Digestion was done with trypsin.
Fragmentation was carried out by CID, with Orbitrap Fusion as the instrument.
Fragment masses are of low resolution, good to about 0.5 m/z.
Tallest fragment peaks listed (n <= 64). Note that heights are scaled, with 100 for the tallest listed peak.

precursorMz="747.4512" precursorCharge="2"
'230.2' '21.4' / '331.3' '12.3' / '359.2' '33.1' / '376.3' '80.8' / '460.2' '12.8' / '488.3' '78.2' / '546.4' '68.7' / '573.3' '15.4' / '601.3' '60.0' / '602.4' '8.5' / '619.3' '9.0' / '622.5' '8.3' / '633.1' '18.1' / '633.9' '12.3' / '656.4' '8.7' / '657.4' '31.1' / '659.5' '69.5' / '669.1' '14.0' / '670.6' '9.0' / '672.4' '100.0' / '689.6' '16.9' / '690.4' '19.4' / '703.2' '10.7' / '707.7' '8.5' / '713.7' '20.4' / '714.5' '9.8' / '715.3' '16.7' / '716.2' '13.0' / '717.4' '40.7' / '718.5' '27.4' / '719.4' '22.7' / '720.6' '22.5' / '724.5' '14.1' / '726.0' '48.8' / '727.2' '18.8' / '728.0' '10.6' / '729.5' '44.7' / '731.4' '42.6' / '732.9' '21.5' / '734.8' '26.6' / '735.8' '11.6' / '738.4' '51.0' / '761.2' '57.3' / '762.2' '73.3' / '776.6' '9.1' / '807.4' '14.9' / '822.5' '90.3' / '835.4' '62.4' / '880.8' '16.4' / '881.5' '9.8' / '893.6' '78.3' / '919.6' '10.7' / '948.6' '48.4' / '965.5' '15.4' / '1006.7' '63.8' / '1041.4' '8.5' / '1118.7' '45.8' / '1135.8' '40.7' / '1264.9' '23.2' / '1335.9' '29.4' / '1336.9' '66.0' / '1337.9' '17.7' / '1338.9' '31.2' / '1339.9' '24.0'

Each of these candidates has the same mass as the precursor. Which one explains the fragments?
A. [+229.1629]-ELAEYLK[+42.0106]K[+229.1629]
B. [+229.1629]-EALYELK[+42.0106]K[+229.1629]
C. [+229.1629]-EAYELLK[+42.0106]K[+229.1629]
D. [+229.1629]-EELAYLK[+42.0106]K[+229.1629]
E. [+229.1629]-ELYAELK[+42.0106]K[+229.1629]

It's D: [+229.1629]-EELAYLK[+42.0106]K[+229.1629].

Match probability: 99%
Interpreted peaks: b4 at 672.4; y4 at 822.5; y1 at 376.3; y5 at 893.6; b2 at 488.3; y3 at 659.5; y2 at 546.4; y6 at 1006.7; b5 at 835.4; b3 at 601.3; precursor-18^2+ at 738.4; b6 at 948.6; b7 at 1118.7; y7 at 1135.8; b1 at 359.2; a3 at 573.3; a2 at 460.2; a1 at 331.3; b3 M+1 at 602.4